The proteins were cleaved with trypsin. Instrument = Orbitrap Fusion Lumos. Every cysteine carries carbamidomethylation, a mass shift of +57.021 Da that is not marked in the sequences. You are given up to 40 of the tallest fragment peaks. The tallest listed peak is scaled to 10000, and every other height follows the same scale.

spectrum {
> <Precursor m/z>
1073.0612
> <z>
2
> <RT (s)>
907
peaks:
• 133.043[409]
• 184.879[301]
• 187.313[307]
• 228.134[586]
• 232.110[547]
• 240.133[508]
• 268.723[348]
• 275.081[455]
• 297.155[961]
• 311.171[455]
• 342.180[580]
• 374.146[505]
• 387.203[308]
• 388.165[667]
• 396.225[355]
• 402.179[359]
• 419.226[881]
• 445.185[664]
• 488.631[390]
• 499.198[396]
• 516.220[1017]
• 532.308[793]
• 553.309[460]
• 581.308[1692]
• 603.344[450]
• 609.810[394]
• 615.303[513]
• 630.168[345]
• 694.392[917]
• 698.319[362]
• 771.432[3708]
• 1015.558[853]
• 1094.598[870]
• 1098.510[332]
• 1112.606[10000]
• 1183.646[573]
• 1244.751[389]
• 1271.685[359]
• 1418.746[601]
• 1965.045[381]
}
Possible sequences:
1. INCVAAVFSAPPFPAAIGSQK	very likely, 90%
Modifications: only the fixed ones
Chemical formula: C98H153N25O27S
Theoretical neutral mass: 2144.1088 Da
Precursor error: -0.5 ppm
Bonds covered: 9 of 20
Precursor neutral mass: 2144.108 Da
Order taken from the database: I1-N2, V4-S9, P12-F13, P14-A15, G18-K21
Annotation: 419.23 (y4), 532.31 (y5), 603.34 (y6), 771.43 (y8), 1015.56 (y10), 1112.61 (y11), 1183.65 (y12), 228.13 (b2), 388.17 (b3), 1094.60 (y11-H2O), 240.13 (int. PAA), 275.08 (int. NC), 342.18 (int. PPF), 387.20 (int. FPAA), 402.18 (int. CVAA), 445.19 (int. NCVA), 581.31 (int. PPFPAA), 133.04 (immonium C(cam))